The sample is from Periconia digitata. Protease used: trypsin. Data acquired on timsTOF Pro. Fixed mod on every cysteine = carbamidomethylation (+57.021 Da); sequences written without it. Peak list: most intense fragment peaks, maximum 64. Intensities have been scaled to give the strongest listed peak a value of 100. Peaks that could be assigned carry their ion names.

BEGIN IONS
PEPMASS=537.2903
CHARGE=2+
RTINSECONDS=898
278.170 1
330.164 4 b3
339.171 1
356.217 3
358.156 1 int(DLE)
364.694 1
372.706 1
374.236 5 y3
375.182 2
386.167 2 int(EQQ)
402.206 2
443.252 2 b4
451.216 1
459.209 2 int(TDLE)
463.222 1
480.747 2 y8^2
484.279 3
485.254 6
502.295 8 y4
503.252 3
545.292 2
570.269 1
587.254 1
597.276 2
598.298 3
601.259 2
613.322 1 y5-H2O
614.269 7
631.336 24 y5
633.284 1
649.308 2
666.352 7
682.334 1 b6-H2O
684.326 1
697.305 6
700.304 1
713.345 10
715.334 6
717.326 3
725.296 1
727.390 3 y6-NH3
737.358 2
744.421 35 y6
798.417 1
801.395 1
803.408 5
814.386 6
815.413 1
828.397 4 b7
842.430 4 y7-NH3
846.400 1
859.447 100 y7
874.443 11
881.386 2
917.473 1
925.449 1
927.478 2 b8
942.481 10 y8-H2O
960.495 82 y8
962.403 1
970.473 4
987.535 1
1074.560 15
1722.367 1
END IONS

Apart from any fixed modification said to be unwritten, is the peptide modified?
No, there is none to report.

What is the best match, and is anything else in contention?
ITDLEQQVK
Match confidence: confident

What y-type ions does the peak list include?
y3, y4, y5, y6, y7 and y8.

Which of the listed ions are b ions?
b3, b4, b7 and b8.

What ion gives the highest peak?
The identity of the m/z 859.447 peak is y7: the last 7 residues (DLEQQVK), charge 1+.